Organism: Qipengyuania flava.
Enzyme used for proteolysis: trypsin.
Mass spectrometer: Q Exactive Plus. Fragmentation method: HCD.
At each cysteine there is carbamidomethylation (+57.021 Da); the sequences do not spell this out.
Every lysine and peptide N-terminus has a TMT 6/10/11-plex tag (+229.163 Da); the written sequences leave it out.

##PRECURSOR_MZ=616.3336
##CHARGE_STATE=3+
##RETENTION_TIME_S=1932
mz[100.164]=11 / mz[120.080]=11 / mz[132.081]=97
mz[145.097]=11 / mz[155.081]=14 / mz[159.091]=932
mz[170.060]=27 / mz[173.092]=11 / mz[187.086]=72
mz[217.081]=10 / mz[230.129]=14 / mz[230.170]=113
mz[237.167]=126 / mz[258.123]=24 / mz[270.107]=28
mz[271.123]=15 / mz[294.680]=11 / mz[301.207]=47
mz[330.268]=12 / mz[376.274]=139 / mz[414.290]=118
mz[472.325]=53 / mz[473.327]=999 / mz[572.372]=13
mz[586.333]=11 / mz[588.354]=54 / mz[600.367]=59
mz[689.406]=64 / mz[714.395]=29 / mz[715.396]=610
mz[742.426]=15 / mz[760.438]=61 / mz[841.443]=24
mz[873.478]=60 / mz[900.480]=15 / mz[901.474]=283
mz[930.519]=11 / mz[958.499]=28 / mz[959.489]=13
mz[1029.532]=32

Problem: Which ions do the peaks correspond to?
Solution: 145.097 (AT-CO internal) | 155.081 (AT-H2O internal) | 159.091 (immonium W) | 173.092 (AT internal) | 217.081 (TD internal) | 230.129 (WA-CO internal) | 230.170 (tag ion) | 237.167 (y(2)(2+)) | 258.123 (WA internal) | 294.680 (y(3)(2+)) | 301.207 (b(1)) | 376.274 (y(1)) | 414.290 (b(2)) | 473.327 (y(2)) | 572.372 (a(3)) | 588.354 (y(3)) | 600.367 (b(3)) | 689.406 (y(4)) | 715.396 (b(4)) | 742.426 (y(5)-H2O) | 760.438 (y(5)) | 873.478 (a(5)) | 901.474 (b(5))

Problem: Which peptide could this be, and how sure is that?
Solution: ALWDWWATDPK (prob. 99%)

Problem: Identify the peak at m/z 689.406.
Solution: The peak at m/z 689.406 belongs to y(4), i.e. the last 4 residues (TDPK), charge 1+.

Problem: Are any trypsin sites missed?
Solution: No missed sites.

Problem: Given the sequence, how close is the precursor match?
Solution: Taking 616.3346 as the calculated m/z, the error equals -1.6 ppm.